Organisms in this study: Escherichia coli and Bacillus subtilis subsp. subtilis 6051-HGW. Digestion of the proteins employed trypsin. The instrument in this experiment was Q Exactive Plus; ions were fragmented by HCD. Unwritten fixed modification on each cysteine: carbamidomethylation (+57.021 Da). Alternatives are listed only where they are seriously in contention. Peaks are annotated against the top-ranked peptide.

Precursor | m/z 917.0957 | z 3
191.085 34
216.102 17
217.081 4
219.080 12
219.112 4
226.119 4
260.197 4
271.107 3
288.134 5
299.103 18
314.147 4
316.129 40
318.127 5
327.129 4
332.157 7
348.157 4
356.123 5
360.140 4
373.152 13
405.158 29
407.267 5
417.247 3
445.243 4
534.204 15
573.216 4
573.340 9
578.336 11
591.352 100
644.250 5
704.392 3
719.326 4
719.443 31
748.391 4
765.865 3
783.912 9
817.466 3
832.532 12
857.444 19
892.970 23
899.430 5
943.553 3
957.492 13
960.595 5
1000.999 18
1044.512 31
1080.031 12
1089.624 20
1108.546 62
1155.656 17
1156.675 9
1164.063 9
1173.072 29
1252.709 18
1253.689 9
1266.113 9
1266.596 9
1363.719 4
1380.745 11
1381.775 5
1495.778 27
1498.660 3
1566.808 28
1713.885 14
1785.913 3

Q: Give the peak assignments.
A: a2 191.085 | int SE 217.081 | b2 219.080 | int AF 219.112 | y2 260.197 | int WE-28 288.134 | int WE 316.129 | int MW 318.127 | int EAF 348.157 | int WEG 373.152 | b3 405.158 | y3 407.267 | int PSFI 445.243 | b4 534.204 | b5-18 573.216 | y5-18 573.340 | y5 591.352 | b6-18 644.250 | y6 719.443 | y12(2+) 748.391 | y13(2+) 783.912 | y7 832.532 | y14(2+) 857.444 | y15(2+) 892.970 | y8-17 943.553 | y16(2+) 957.492 | y8 960.595 | y17(2+) 1000.999 | y18(2+) 1044.512 | y19(2+) 1080.031 | y9 1089.624 | y20(2+) 1108.546 | y21-18(2+) 1164.063 | y21(2+) 1173.072 | y10 1252.709 | y22(2+) 1266.113 | y11-17 1363.719 | y11 1380.745 | y12 1495.778 | y13 1566.808 | y14 1713.885

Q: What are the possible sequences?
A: SMWEGASSEAFADQYEQLKPSFIK, secure

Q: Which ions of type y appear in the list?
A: y2, y3, y5, y6, y7, y8, y9, y10, y11, y12, y13, y14, y15, y16, y17, y18, y19, y20, y21 and y22.

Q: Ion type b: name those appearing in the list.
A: b2, b3 and b4.

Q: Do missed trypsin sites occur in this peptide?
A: It has none.

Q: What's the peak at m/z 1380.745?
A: m/z 1380.745 represents y11, namely the last 11 residues (QYEQLKPSFIK), charge 1+.